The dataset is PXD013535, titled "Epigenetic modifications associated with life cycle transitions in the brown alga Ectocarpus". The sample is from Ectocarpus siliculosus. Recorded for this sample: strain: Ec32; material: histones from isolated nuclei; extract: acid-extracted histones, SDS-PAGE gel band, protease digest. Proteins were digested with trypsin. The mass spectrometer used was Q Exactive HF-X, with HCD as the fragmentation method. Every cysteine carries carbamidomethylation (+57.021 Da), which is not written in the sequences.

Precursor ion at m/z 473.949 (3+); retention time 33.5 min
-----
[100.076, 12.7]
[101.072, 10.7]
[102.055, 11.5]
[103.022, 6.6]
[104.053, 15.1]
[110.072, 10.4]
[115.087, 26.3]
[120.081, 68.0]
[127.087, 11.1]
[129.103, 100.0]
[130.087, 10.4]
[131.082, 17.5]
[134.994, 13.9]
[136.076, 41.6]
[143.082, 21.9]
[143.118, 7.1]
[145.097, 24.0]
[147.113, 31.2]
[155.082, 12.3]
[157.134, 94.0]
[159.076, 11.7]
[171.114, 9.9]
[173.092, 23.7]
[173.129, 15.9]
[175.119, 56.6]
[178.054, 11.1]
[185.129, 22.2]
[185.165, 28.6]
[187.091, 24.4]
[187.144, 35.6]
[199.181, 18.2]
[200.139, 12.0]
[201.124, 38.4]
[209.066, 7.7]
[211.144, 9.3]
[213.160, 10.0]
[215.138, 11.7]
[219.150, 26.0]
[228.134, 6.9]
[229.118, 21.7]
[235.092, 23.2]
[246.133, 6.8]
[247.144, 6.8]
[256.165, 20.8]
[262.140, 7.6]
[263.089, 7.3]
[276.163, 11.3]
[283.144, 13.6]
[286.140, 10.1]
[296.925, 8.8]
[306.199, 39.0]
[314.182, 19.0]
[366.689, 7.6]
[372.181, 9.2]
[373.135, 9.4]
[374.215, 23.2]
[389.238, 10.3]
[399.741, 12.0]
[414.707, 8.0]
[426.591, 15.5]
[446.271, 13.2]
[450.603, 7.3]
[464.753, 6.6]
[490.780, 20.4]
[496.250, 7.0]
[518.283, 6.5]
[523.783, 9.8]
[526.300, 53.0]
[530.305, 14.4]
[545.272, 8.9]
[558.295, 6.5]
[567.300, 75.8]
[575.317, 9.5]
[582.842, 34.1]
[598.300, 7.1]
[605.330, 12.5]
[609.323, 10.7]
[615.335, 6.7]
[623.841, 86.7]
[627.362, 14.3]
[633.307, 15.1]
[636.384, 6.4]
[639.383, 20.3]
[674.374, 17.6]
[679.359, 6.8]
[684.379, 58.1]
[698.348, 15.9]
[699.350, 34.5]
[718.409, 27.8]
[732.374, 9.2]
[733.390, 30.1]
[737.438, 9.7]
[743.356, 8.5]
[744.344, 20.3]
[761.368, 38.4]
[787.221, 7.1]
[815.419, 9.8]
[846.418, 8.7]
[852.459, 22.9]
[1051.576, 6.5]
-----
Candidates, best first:
1. AALIAKDTYGLKR | 99%
Modifications: none; Chemical formula: C64H110N18O18; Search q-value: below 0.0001; Taxon: Ectocarpus siliculosus
Interpreted peaks: 115.087 a2; 136.076 imm. Y; 143.082 b2; 175.119 y1; 200.139 y3-NH3 2+; 256.165 b3; 426.591 y11 3+; 490.780 y8 2+; 526.300 y9 2+; 582.842 y10 2+; 636.384 y5; 639.383 y11 2+; 737.438 y6; 852.459 y7
Probably mixed in: MMGPGVAAGR (2+), giving 263.089 b2; 374.215 y4; 530.305 y6; 627.362 y7; 684.379 y8; 815.419 y9